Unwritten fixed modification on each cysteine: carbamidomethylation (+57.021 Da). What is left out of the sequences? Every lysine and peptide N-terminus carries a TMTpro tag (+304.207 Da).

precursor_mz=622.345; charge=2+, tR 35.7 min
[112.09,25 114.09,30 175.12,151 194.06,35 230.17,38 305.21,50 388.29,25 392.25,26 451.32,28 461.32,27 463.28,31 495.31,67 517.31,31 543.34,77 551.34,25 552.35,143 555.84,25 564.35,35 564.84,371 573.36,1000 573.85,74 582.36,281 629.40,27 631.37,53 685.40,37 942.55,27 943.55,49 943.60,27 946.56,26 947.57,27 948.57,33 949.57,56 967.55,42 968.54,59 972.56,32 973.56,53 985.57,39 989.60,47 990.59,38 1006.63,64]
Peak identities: 175.12 is y1, 517.31 is y4, 461.32 is b1, 685.40 is y6-H3PO4, 629.40 is b3-H3PO4, 573.36 is parent-H3PO4 2+, 112.09 is R-NH3 immonium, 305.21 is whole tag
Assignment: RVS[+79.9663]LTQR [fairly high]
Theoretical neutral mass: 1242.6770 Da | Backbone bonds with an ion: 3 of 6 | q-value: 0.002 | Observed mass: 1242.675 Da | Residues whose order the peaks leave open: V2-S3, L4-Q6

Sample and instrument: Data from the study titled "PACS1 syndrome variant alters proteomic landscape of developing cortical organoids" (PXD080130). Sample: Homo sapiens. Sample details: material: cortical organoids. Proteins were digested with trypsin. Instrument used: Orbitrap Fusion Lumos. Fragmentation used: HCD.